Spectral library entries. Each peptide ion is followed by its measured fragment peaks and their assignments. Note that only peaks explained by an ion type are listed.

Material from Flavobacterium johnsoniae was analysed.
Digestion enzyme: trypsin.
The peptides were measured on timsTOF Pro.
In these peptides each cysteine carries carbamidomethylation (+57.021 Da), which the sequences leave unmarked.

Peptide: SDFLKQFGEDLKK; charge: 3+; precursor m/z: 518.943
203.065	6 (b2),
322.144	8 (a3),
388.292	9 (y3),
418.726	8 (y7(2+)),
503.321	20 (y4),
594.837	8 (y10-NH3(2+)),
614.357	6 (y5-H2O),
632.356	13 (y5),
689.383	44 (y6),
819.409	11 (y7-NH3),
836.443	23 (y7),
946.500	10 (y8-H2O),
947.472	23 (y8-NH3),
1092.600	32 (y9),
1205.694	49 (y10),
1280.599	4 (b11),
1352.774	100 (y11),
1467.772	22 (y12)
Chance of being right: 99%

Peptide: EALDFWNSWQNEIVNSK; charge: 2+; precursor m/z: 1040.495
348.186	6 (y3),
411.191	3 (b4-H2O),
429.198	4 (b4),
447.259	8 (y4),
548.275	3 (a5),
558.257	2 (b5-H2O),
560.338	5 (y5),
576.267	4 (b5),
689.388	5 (y6),
762.349	9 (b6),
803.427	8 (y7),
876.394	8 (b7),
931.490	4 (y8),
963.411	1 (b8),
1149.509	2 (b9),
1318.654	2 (y11),
1487.695	1 (y12-NH3),
1520.667	2 (b12),
2079.975	100 (precursor)
Chance of being right: 99%

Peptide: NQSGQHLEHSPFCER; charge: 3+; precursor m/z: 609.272
243.109	1 (b2),
398.182	1 (y6(2+)),
464.200	2 (y3),
466.708	2 (y7(2+)),
507.227	1 (b9-H2O(2+)),
611.263	4 (y4),
708.312	24 (y5),
795.342	10 (y6),
876.410	2 (b8-H2O),
894.395	2 (b8),
932.398	4 (y7),
1014.439	5 (b9-NH3),
1031.479	6 (b9),
1061.449	5 (y8),
1118.476	18 (b10),
1294.588	3 (y10-NH3),
1311.599	9 (y10),
1421.627	3 (y11-H2O),
1496.672	18 (y12),
1566.674	5 (y13-NH3),
1583.705	69 (y13),
1693.745	16 (y14-H2O),
1825.808	100 (precursor)
Chance of being right: 99%

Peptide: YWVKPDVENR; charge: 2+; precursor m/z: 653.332
289.163	1 (y2),
322.154	3 (a2),
350.149	5 (b2),
429.225	2 (y7(2+)),
449.218	2 (b3),
517.278	3 (y4),
571.801	3 (y9(2+)),
729.352	27 (y6),
789.393	2 (b6),
857.445	7 (y7),
956.513	11 (y8),
1305.658	100 (precursor)
Chance of being right: 99%

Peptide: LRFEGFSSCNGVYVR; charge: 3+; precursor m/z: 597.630
410.710	7 (b7-NH3(2+)),
419.215	8 (b7(2+)),
425.702	7 (y7-NH3(2+)),
437.255	67 (y3),
453.730	10 (b8-H2O(2+)),
477.726	14 (y8(2+)),
536.321	16 (y4),
546.297	13 (b4),
591.951	10 (precursor-NH3(3+)),
593.342	65 (y5),
603.335	34 (b5),
619.773	10 (b11-NH3(2+)),
628.283	26 (b11(2+)),
707.380	100 (y6),
750.394	59 (b6),
819.418	39 (b7-H2O),
850.381	10 (y7-NH3),
867.420	45 (y7),
906.451	29 (b8-H2O),
924.451	24 (b8),
937.423	12 (y8-NH3),
954.448	13 (y8),
1066.478	18 (b9-H2O),
1084.500	12 (b9)
Chance of being right: 99%